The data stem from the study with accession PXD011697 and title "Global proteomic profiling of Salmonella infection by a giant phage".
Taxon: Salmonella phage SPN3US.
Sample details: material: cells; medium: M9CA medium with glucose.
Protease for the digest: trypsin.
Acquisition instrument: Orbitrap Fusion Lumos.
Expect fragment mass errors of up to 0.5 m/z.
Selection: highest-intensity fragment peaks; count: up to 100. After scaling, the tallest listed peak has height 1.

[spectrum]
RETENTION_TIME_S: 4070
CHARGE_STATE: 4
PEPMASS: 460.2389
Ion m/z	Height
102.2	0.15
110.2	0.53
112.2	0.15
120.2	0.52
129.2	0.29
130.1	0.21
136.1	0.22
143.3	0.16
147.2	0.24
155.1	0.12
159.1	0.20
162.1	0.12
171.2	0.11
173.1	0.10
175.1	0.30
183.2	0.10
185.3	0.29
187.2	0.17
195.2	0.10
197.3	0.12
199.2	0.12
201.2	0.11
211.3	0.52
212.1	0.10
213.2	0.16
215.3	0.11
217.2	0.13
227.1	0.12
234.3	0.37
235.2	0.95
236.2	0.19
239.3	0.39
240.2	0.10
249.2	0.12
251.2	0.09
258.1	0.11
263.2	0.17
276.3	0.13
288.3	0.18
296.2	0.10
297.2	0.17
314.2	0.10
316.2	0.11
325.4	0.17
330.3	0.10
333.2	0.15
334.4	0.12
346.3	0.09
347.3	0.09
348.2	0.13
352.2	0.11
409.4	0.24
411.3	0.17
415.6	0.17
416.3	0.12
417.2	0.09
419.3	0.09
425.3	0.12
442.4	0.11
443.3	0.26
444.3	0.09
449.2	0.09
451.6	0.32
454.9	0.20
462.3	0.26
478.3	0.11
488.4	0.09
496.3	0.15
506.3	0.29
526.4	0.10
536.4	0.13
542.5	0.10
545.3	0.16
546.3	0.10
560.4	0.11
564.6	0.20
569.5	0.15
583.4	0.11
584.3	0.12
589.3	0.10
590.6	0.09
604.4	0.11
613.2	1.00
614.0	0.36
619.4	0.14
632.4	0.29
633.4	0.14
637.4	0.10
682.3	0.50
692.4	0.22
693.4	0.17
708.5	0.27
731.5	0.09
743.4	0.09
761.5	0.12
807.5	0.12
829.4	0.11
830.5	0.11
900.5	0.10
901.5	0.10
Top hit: DFLTHPGGIAHFEQLR - 99%
PTMs: none; Precursor error: -0.3 ppm; Matched intensity: 27%; Measured neutral mass: 1836.926 Da; Order taken from the database: D1-F2, L3-T4, P6-I9
Fragment assignments: imm. H (110.2), imm. F (120.2), y(1) (175.1), a(2) (235.2), b(4)++ (239.3), b(2) (263.2), y(2) (288.3), a(3) (348.2), y(3) (416.3), y(4) (545.3), y(11)++ (613.2), y(5) (692.4), y(6) (829.4), y(7) (900.5)